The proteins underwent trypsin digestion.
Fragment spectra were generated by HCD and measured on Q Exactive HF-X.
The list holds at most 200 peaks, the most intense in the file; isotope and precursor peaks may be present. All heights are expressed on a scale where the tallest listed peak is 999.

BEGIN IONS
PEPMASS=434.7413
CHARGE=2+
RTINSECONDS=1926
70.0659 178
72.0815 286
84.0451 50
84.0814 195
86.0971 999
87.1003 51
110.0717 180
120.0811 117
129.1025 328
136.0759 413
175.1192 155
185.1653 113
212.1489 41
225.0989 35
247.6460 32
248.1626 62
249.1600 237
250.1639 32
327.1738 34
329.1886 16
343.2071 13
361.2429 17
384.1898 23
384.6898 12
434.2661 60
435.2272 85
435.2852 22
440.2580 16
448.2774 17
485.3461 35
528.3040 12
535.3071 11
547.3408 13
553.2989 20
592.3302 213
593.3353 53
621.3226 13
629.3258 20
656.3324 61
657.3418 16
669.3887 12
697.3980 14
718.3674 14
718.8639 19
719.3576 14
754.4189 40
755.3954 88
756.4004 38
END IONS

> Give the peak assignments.
y2 248.1626, y3 361.2429, y4 448.2774, y5 535.3071, y6 592.3302, y7 755.3954, b6 621.3226, y1-H2O 129.1025, a2 249.1600, immonium K-NH3 84.0814, immonium L/I 86.0971, immonium Y 136.0759, immonium L/I iso1 87.1003, a2 iso1 250.1639, y6 iso1 593.3353, y7 iso1 756.4004

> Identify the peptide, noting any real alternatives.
{"LYGSSLTK": "99%"}

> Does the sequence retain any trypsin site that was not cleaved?
No missed cleavages.

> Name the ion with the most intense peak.
mz=86.0971; ion=immonium L/I; description=the immonium ion of leucine or isoleucine

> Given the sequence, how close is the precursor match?
m/z (calc) = 434.7424; error = -2.5 ppm.

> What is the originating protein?
Terminal uridylyltransferase 4 (Tut4, B2RX14), residues 418 to 425.